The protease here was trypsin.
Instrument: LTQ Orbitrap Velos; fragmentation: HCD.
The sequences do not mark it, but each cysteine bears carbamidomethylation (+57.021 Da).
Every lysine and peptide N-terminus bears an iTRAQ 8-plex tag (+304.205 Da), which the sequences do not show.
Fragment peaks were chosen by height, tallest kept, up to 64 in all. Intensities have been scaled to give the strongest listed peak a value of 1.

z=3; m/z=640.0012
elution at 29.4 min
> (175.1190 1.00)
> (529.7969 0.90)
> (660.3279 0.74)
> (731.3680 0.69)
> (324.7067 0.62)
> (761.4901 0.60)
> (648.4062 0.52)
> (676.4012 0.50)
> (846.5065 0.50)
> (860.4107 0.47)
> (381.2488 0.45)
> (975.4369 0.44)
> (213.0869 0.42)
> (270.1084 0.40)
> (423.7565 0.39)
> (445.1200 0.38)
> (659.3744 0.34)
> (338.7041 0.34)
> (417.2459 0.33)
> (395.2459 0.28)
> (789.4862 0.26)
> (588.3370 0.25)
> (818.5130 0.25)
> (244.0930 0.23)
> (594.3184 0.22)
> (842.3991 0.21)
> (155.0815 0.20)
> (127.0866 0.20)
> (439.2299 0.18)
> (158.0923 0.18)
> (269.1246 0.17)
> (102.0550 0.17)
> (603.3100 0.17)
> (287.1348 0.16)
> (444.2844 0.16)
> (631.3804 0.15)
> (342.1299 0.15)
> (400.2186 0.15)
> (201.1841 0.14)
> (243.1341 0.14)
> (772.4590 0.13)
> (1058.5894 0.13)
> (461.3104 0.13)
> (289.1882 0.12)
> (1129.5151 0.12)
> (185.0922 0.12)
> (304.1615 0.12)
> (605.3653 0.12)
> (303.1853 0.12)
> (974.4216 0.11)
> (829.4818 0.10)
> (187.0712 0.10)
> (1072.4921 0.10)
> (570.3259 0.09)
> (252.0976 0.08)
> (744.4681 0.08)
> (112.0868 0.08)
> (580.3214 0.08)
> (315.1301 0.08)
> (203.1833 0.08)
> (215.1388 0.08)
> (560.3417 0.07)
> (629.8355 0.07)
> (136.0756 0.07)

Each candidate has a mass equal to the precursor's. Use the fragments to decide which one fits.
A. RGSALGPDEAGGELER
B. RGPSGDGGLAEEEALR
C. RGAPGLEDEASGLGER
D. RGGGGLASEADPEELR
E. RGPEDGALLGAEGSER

Answer: A

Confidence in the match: almost certain, 99%
Annotated peaks:
102.06 → imm(E)
112.09 → imm(R-17)
127.09 → int GP-28
155.08 → int GP
158.09 → y1-17
175.12 → y1
185.09 → int PD-28
187.07 → int GE
213.09 → int PD
215.14 → int EL-28
243.13 → int EL
244.09 → int GGE
270.11 → int GPD
287.13 → y2-17
303.19 → b3^2
304.16 → y2
315.13 → int EAGG
338.70 → b4^2
342.13 → int PDE
395.25 → b5^2
400.22 → y3-17
417.25 → y3
423.76 → b6^2
461.31 → b1
529.80 → b8^2
588.34 → b3-17
594.32 → b9^2
603.31 → y5
605.37 → b3
629.84 → b10^2
648.41 → a4
659.37 → b4-17
660.33 → y6
676.40 → b4
731.37 → y7
761.49 → a5
772.46 → b5-17
789.49 → b5
818.51 → a6
829.48 → b6-17
842.40 → y8-18
846.51 → b6
860.41 → y8
975.44 → y9
1058.59 → b8
1072.49 → y10
1129.52 → y11